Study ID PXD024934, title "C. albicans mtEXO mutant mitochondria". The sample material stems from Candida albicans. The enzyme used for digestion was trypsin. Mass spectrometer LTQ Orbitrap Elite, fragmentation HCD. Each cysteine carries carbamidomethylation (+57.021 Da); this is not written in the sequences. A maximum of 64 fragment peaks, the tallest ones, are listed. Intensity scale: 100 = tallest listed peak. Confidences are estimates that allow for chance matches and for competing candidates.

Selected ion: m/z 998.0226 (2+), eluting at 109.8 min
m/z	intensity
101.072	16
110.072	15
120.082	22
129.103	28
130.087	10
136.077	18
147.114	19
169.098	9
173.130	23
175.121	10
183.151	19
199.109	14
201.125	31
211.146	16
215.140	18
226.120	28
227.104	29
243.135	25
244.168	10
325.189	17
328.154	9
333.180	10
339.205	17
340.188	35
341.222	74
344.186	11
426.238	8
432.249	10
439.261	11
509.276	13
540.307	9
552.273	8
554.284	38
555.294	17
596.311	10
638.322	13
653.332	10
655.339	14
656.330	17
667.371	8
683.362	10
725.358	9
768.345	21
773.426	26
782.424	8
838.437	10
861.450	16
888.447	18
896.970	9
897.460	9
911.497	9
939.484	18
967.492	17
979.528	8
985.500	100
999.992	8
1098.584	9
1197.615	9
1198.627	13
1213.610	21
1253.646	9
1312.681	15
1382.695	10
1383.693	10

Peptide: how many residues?
Length: 20 residues.

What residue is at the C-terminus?
Residue: lysine (K).

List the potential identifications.
IETPELVDIPN(deam)GAGGVVDAK [0.98]

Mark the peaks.
129.103 (y_1-H2O), 130.087 (y_1-NH3), 147.114 (y_1), 201.125 (y_2-NH3), 215.140 (a_2), 243.135 (b_2), 328.154 (int ETP), 333.180 (y_3), 340.188 (int PEL), 344.186 (b_3), 432.249 (y_4), 552.273 (b_5-H2O), 554.284 (int PELVD), 667.371 (int PELVDI), 683.362 (b_6), 773.426 (y_9), 888.447 (y_10), 897.460 (b_8), 967.492 (y_11-H2O), 985.500 (y_11), 1098.584 (y_12), 1213.610 (y_13), 1312.681 (y_14)

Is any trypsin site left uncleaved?
It has none.